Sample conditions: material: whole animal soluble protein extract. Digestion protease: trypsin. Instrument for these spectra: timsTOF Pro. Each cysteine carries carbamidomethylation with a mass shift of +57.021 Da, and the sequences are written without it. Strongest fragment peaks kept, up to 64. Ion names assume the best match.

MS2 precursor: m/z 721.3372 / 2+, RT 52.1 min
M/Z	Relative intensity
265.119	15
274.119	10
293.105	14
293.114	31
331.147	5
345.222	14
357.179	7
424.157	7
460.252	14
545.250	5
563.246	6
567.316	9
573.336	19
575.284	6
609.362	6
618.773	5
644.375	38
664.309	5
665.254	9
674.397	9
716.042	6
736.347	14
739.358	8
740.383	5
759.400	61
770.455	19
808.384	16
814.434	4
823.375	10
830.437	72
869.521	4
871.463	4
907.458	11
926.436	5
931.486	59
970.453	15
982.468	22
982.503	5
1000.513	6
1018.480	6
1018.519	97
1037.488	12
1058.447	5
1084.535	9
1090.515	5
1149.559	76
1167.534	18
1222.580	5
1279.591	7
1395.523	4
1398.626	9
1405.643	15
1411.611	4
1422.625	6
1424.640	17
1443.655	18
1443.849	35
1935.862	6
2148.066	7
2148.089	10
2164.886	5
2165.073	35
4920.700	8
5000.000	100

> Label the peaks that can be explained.
345.222 -> y3 +LGR, 460.252 -> y4 +D, 573.336 -> y5 +I, 644.375 -> y6 +A, 759.400 -> y7 +D, 830.437 -> y8 +A, 931.486 -> y9 +T, 1018.519 -> y10 +S, 1149.559 -> y11 +M, 575.284 -> y11^2, 293.114 -> b2 +YE, 424.157 -> b3 +M, 1000.513 -> y10-H2O, 265.119 -> a2

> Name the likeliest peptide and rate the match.
  YEMSTADAIDLGR, probability 99%

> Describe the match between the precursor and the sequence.
The mass error is +3.0 ppm, as the calculated m/z is 721.3350.

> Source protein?
Proteasome subunit beta (EDS130_LOCUS16358, A0A814J1N0, Adineta ricciae), residues 218 to 230; the same sequence is also encoded elsewhere (other genes: 1).

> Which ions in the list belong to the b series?
b2 and b3.